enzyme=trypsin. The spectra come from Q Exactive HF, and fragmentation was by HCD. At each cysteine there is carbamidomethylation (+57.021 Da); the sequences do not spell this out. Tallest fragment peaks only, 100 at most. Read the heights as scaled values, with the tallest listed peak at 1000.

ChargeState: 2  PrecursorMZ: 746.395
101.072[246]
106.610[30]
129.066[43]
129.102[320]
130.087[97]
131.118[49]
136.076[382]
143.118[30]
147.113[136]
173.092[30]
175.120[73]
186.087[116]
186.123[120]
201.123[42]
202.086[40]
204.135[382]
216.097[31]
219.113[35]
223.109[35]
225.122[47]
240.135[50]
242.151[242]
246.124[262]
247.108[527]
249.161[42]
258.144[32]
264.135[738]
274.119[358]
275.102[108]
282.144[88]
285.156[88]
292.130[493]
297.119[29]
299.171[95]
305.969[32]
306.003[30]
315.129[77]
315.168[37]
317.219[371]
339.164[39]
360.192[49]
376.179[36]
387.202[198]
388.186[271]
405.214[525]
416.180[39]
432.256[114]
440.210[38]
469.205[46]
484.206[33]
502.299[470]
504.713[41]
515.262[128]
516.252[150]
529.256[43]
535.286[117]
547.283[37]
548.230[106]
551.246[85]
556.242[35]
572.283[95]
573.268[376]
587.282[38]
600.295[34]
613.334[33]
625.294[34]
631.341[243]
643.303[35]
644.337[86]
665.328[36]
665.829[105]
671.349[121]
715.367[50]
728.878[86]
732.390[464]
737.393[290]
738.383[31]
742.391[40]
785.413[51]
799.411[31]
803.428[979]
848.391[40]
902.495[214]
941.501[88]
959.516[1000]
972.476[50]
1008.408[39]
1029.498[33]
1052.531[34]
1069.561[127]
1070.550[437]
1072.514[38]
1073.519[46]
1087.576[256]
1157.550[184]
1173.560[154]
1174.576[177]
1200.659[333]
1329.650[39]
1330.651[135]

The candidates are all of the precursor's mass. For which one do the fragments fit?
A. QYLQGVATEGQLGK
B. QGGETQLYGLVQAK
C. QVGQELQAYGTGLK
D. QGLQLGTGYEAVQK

Answer: A
Matches (b and y ions) = 13 for A, 2 for B, 3 for C and 4 for D.

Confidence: 0.99
Fragment matches: {"147.113": "y1+", "204.135": "y2+", "317.219": "y3+", "502.299": "y5+", "631.341": "y6+", "732.390": "y7+", "803.428": "y8+", "902.495": "y9+", "959.516": "y10+", "1087.576": "y11+", "1200.659": "y12+", "292.130": "b2+", "405.214": "b3+", "129.102": "y1-H2O+", "130.087": "y1-NH3+", "186.123": "y2-H2O+", "613.334": "y6-H2O+", "715.367": "y7-NH3+", "785.413": "y8-H2O+", "941.501": "y10-H2O+", "1069.561": "y11-H2O+", "1070.550": "y11-NH3+", "535.286": "y11-H2O++", "274.119": "b2-H2O+", "275.102": "b2-NH3+", "387.202": "b3-H2O+", "388.186": "b3-NH3+", "515.262": "b4-H2O+", "572.283": "b5-H2O+", "573.268": "b5-NH3+", "671.349": "b6-H2O+", "742.391": "b7-H2O+", "972.476": "b9-H2O+", "1029.498": "b10-H2O+", "1157.550": "b11-H2O+", "101.072": "a1+", "264.135": "a2+", "737.393": "parent-H2O++", "173.092": "int. AT", "186.087": "int. QG", "242.151": "int. LQ", "285.156": "int. QGV", "297.119": "int. EGQ-H2O", "299.171": "int. LQG", "315.129": "int. EGQ", "416.180": "int. TEGQ", "136.076": "Imm-Y"}